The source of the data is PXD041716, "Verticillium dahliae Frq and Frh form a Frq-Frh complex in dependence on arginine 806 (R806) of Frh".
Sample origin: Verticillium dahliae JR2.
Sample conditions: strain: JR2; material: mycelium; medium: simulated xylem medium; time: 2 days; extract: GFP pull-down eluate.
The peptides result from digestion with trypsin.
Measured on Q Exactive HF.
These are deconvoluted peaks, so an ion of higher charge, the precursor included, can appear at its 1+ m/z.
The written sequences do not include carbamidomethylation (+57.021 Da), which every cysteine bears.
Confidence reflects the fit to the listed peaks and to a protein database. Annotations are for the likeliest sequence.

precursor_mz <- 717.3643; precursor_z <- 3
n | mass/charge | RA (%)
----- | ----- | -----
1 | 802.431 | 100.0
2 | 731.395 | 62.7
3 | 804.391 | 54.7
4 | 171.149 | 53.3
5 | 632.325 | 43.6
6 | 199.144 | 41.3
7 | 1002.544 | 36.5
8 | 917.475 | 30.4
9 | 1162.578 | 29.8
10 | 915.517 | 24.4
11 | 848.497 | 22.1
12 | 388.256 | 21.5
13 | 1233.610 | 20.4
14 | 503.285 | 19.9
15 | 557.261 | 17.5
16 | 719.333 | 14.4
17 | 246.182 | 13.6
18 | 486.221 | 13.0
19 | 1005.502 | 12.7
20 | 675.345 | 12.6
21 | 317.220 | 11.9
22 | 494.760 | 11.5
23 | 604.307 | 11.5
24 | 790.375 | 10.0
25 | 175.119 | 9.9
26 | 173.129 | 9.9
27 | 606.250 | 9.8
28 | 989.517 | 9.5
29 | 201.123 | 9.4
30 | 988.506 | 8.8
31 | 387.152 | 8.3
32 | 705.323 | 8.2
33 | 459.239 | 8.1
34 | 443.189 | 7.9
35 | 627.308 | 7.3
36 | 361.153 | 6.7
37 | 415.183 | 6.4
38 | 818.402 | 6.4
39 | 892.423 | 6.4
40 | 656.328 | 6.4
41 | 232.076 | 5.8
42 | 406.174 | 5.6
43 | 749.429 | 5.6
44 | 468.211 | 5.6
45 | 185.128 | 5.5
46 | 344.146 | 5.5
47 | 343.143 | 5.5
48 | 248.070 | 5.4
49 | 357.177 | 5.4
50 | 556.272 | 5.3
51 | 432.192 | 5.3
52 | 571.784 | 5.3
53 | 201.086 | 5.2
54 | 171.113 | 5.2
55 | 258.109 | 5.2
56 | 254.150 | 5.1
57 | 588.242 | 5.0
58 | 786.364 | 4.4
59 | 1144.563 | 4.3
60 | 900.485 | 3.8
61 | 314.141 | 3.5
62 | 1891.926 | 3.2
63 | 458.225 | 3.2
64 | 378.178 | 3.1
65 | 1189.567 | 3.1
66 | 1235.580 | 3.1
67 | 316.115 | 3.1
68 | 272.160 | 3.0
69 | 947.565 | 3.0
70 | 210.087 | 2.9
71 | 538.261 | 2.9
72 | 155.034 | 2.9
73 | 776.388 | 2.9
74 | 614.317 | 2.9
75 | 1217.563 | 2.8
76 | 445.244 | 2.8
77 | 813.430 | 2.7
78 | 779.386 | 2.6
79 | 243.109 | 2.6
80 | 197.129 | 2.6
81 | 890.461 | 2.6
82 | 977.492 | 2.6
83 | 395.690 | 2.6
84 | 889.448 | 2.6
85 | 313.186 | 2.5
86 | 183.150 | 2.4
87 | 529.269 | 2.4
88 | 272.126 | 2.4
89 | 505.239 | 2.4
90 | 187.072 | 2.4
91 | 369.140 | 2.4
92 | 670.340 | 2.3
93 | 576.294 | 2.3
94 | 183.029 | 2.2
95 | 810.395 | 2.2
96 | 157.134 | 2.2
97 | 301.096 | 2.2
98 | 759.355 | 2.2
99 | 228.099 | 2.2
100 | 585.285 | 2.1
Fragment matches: y(2) at 246.182, y(3) at 317.220, y(4) at 388.256, y(5) at 503.285, y(6) at 632.325, y(7) at 731.395, y(8) at 802.431, y(9) at 915.517, y(10) at 1002.544, y(11) at 1162.578, y(12) at 1233.610, b(2) at 199.144, b(7) at 604.307, b(8) at 675.345, b(9) at 804.391, b(10) at 917.475, b(11) at 988.506, b(13) at 1235.580, y(6)-H2O at 614.317, y(11)-H2O at 1144.563, b(13)-H2O at 1217.563, a(2) at 171.149, internal-IA-CO at 157.134, internal-AV at 171.113, internal-SL-CO at 173.129, internal-IA at 185.128, internal-DA at 187.072, internal-AE at 201.086, internal-SL at 201.123, internal-AC at 232.076, internal-GGGA at 243.109, internal-CS at 248.070, internal-SLA-H2O at 254.150, internal-DAA at 258.109, internal-AAE at 272.126, internal-SLA at 272.160, internal-EDA at 316.115, internal-CSL-H2O at 343.143, internal-VED at 344.146, internal-DAAV at 357.177, internal-CSL at 361.153, internal-EDAA at 387.152, internal-AVED at 415.183, internal-IACS at 432.192, b(11)+i at 989.517
Best match: VVYGGGAAEIACSLAVEDAAVK
Match probability: 0.99
Elemental formula: C93H152N24O32S
Precursor mass error: -0.7 ppm
Share of listed intensity explained: 71%
Cleavages seen: 15 of 21
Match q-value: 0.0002
Precursor neutral mass: 2149.071 Da
Order not fixed by the main ion series: Y3-A7, V21-K22